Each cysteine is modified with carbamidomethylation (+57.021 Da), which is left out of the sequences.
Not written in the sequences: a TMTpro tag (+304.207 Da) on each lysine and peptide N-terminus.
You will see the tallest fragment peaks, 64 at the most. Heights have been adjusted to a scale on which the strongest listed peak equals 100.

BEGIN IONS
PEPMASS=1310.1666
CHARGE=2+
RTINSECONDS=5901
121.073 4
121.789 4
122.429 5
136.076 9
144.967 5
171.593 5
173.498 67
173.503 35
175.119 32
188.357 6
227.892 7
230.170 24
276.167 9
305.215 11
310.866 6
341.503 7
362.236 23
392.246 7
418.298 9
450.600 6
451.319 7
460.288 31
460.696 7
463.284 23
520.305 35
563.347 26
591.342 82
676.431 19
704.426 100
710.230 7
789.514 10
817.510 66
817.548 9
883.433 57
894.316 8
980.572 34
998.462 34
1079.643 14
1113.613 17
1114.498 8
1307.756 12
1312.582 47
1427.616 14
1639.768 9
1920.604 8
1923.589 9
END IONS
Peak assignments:
| m/z | ion |
|---|---|
| 175.119 | y_1 |
| 276.167 | y_2 |
| 460.288 | y_4 |
| 883.433 | y_7 |
| 998.462 | y_8 |
| 1312.582 | y_11 |
| 1427.616 | y_12 |
| 1639.768 | y_14 |
| 362.236 | b_1 |
| 463.284 | b_2 |
| 520.305 | b_3 |
| 591.342 | b_4 |
| 704.426 | b_5 |
| 817.510 | b_6 |
| 980.572 | b_7 |
| 1079.643 | b_8 |
| 1307.756 | b_10 |
| 563.347 | a_4 |
| 676.431 | a_5 |
| 789.514 | a_6 |
| 136.076 | immonium Y |
| 305.215 | whole tag |
Shortlist:
  GTGALIYVIDAQDDYMEALTR, 99%
Modified residues: only the fixed ones; Calculated monoisotopic mass: 2618.3223 Da; Mass error: -1.4 ppm; Intensity explained: 71%; Backbone bonds with an ion: 15 of 20; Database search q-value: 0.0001; Protein: Ras-related GTP-binding protein (Rragc, A0ABK0LH83); Taxon: Rattus norvegicus; Measured neutral mass: 2618.319 Da

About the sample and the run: The material is from Rattus norvegicus. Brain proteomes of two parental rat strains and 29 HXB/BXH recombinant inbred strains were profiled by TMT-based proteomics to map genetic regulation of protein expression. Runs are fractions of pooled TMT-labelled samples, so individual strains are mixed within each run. Sample conditions: material: whole brain. Peptides were generated by digestion with trypsin. The mass spectrometer used was Orbitrap Fusion, with HCD as the fragmentation method.